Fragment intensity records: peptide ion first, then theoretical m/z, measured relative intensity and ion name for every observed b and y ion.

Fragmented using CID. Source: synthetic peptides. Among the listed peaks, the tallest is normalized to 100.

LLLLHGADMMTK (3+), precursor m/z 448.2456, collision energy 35
227.18 8 b2
502.24 4 y9^2
510.24 1 y4
558.78 100 y10^2
615.32 18 y11^2
753.33 2 y7

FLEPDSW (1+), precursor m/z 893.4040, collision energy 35
292.13 6 y2
390.20 3 b3
407.16 1 y3
504.21 100 y4
602.28 3 b5
633.25 12 y5
689.31 22 b6
746.34 3 y6

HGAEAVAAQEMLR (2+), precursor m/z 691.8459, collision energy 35
195.09 3 b2
266.12 7 b3
288.20 3 y2
395.17 17 b4
409.71 5 y7^2
419.24 10 y3
466.20 21 b5
494.77 2 y9^2
548.29 12 y4
559.29 4 y10^2
565.27 41 b6
604.79 1 b12^2
636.31 24 b7
676.34 17 y5
707.35 8 b8
747.38 43 y6
818.42 100 y7
835.41 8 b9
917.49 49 y8
964.45 8 b10
988.52 47 y9
1095.49 4 b11
1117.57 36 y10
1188.60 49 y11
1208.57 8 b12
1245.63 49 y12

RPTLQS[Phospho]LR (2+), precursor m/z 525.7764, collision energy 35
175.12 8 y1
234.65 2 b4^2
254.16 45 b2
288.20 25 y2
292.13 2 y4^2
298.68 3 b5^2
348.68 2 y5^2
355.21 8 b3
382.18 3 b6^2
399.20 4 y6^2
438.72 10 b7^2
447.73 11 y7^2
455.20 12 y3
468.29 100 b4
583.26 3 y4
596.35 5 b5
696.34 3 y5
763.35 1 b6
797.39 46 y6
876.43 2 b7
894.44 4 y7

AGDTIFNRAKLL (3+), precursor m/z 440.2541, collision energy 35
129.07 5 b2
244.09 9 b3
245.19 4 y2
300.71 2 y5^2
345.14 8 b4
357.73 6 y6^2
373.28 1 y3
431.27 44 y7^2
458.22 7 b5
473.74 2 b9^2
487.81 28 y8^2
537.79 4 b10^2
538.33 39 y9^2
594.33 6 b11^2
595.85 100 y10^2
600.42 1 y5
624.36 54 y11^2

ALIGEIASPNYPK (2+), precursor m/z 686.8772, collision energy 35
244.17 18 y2
407.23 5 y3
484.28 18 b5
521.27 5 y4
594.82 32 y11^2
597.36 27 b6
618.32 36 y5
651.36 9 y12^2
668.40 73 b7
705.36 100 y6
755.43 18 b8
776.39 64 y7
889.48 27 y8
966.53 5 b10
1018.52 5 y9
1075.54 23 y10
1129.59 45 b11

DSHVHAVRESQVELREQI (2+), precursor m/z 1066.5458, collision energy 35
439.19 1 b4
545.30 3 y4
576.25 2 b5
647.29 2 b6
658.39 13 y5
737.86 2 b13^2
746.36 1 b7
787.43 1 y6
847.45 2 y14^2
872.45 5 b15^2
896.99 2 y15^2
902.46 1 b8
936.97 5 b16^2
965.52 3 y16^2
1001.00 13 b17^2
1009.03 100 y17^2
1014.56 2 y8
1031.50 4 b9
1101.59 5 y9
1230.63 3 y10
1345.66 2 b12
1474.70 9 b13

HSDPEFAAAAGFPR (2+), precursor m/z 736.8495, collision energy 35
225.10 6 b2
272.17 2 y2
340.13 23 b3
419.24 2 y3
437.18 3 b4
476.26 7 y4
547.30 7 y5
566.22 4 b5
567.29 5 y11^2
618.34 7 y6
689.37 15 y7
713.29 8 b6
760.41 11 y8
784.33 4 b7
855.36 4 b8
907.48 10 y9
926.40 4 b9
997.44 3 b10
1036.52 3 y10
1054.46 1 b11
1133.57 100 y11
1201.53 3 b12
1248.60 33 y12
1335.63 12 y13

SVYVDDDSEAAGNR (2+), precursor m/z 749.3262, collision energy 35
289.16 2 y2
346.18 22 y3
350.17 17 b3
417.22 19 y4
449.24 9 b4
488.26 20 y5
564.27 5 b5
574.74 3 y11^2
617.30 8 y6
656.28 100 y12^2
679.29 4 b6
704.33 13 y7
705.81 4 y13^2
794.32 5 b7
819.36 11 y8
881.35 3 b8
934.39 19 y9
1010.39 8 b9
1049.41 62 y10
1081.43 9 b10
1148.48 25 y11
1152.47 13 b11
1209.49 2 b12
1311.54 10 y12
1323.53 3 b13